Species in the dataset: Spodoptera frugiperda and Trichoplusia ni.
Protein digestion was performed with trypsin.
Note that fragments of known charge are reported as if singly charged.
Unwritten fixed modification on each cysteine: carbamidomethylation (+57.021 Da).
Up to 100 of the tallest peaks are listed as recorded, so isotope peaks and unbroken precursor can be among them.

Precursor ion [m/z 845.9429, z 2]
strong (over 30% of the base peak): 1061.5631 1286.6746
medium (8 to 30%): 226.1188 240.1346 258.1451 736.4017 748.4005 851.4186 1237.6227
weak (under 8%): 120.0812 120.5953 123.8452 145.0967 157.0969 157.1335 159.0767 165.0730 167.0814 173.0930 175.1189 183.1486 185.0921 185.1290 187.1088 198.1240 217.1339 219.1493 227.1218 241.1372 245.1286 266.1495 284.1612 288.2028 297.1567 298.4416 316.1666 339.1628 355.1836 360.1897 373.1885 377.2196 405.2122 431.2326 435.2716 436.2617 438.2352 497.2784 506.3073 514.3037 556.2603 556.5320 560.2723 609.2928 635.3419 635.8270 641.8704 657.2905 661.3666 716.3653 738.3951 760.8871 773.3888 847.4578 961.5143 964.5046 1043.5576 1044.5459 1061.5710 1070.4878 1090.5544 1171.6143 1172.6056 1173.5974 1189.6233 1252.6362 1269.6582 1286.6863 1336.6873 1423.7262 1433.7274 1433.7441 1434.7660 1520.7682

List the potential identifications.
ASVFPQPLDTEAFIR [99%]

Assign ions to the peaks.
[(175.1189, "y1"), (288.2028, "y2"), (435.2716, "y3"), (506.3073, "y4"), (736.4017, "y6"), (851.4186, "y7"), (964.5046, "y8"), (1061.5631, "y9"), (1189.6233, "y10"), (1286.6746, "y11"), (1433.7441, "y12"), (159.0767, "b2"), (258.1451, "b3"), (405.2122, "b4"), (1043.5576, "y9-H2O"), (1044.5459, "y9-NH3"), (1171.6143, "y10-H2O"), (1269.6582, "y11-NH3"), (240.1346, "b3-H2O"), (377.2196, "a4"), (187.1088, "internal SV"), (198.1240, "internal PQ-CO"), (217.1339, "internal FP-CO"), (226.1188, "internal PQ"), (245.1286, "internal FP"), (373.1885, "internal FPQ"), (431.2326, "internal SVFP"), (556.2603, "internal PLDTE"), (120.0812, "imm(F)"), (227.1218, "internal PQ isotope"), (241.1372, "b3-H2O isotope")]

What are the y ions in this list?
y1, y2, y3, y4, y6, y7, y8, y9, y10, y11 and y12.

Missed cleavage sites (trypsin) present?
Zero.